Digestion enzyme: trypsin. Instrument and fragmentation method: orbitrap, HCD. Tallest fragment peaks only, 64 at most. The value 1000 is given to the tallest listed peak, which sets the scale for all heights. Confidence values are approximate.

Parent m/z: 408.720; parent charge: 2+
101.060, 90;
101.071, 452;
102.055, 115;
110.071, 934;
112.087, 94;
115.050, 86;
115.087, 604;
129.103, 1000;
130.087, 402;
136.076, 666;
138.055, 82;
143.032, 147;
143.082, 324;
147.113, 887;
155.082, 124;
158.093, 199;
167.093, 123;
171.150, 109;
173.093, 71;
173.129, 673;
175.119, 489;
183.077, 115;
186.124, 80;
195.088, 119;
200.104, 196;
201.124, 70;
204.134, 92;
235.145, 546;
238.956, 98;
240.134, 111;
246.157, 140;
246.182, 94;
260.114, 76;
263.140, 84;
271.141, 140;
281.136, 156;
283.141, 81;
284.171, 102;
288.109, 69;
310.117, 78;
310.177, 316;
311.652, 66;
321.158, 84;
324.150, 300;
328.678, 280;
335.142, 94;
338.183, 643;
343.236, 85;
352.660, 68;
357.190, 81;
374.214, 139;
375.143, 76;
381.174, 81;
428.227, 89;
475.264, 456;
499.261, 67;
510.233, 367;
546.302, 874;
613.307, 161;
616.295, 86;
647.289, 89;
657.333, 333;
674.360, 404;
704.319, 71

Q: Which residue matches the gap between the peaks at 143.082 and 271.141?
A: It works out to 128.059, which fits glutamine (Q) (residue mass 128.059).

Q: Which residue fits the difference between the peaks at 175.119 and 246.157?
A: Observed difference: 71.038. Matching residue: alanine (A). Residue mass: 71.037.

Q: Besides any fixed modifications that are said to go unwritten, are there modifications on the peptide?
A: The answer is no.

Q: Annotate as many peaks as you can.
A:
101.071,Q immonium
112.087,R-17 immonium
115.087,a2
143.082,b2
158.093,y1-17
175.119,y1
246.157,y2
271.141,b3
328.678,y6-18^2
357.190,y3-17
374.214,y3
475.264,y4
546.302,y5
657.333,y6-17
674.360,y6

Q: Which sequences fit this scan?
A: AAQATQAR - near certain, 99%

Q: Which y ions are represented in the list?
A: y1, y2, y3, y4, y5 and y6.